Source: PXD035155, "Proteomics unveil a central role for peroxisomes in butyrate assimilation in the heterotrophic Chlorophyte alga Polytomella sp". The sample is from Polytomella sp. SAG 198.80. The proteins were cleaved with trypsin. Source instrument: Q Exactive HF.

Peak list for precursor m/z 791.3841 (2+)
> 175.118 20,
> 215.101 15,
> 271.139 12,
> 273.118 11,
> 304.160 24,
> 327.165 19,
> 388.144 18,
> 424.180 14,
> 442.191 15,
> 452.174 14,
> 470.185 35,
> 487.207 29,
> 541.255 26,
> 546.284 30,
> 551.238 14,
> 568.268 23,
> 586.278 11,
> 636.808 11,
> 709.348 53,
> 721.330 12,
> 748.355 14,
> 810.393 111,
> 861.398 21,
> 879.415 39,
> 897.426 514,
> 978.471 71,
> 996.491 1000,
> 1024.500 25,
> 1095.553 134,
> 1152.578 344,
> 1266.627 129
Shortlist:
  VDTNGVVSTYLEER	99%
Mods: none
Error: -9.2 ppm
Backbone bonds with an ion: 11 of 13
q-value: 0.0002
Order not shown by the fragments: V1-D2, L11-E12
Assigned peaks: 175.12 is y1, 215.10 is b2, 271.14 is int(NGV), 273.12 is int(TNG), 304.16 is y2, 388.14 is int(DTNG), 470.19 is b5-NH3, 487.21 is b5, 546.28 is y4, 568.27 is b6-H2O, 586.28 is b6, 709.35 is y5, 810.39 is y6, 879.42 is y7-H2O, 897.43 is y7, 978.47 is y8-H2O, 996.49 is y8, 1095.55 is y9, 1152.58 is y10, 1266.63 is y11